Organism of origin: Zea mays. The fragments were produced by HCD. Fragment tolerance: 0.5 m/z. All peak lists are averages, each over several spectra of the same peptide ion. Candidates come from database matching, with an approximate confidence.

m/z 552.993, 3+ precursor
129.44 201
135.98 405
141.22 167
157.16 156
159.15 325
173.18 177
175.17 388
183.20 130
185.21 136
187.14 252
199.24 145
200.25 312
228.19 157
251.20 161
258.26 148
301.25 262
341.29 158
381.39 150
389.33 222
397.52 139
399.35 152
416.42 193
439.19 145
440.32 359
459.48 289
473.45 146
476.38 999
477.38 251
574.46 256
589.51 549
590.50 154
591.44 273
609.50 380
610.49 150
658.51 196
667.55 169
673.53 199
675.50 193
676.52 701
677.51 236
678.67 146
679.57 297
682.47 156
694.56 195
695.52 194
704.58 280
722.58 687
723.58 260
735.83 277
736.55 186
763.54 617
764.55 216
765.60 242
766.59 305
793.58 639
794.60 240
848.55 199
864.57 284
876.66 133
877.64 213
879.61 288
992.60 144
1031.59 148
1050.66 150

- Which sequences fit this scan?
  ELRPLLATSSLSTIR (0.99)

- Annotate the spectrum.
  y1	175.17
b3(2+)	200.25
y3	389.33
b7(2+)	397.52
b3	399.35
y4	476.38
y4 iso1	477.38
y5	589.51
y5 iso1	590.50
b11(2+) or b5-18	591.44
b5	609.50
b5 iso1	610.49
y6-18	658.51
y6	676.52
y6 iso1	677.51
a6	694.56
b6-18	704.58
b6	722.58
b6 iso1	723.58
y7	763.54
b7	793.58
b7 iso1	794.60
y8	864.57
b8-18	876.66
b10-18	1050.66

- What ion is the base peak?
  Peak at m/z 476.38, assigned y4: the last 4 residues (STIR), charge 1+.

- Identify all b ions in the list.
  b3, b5, b6 and b7.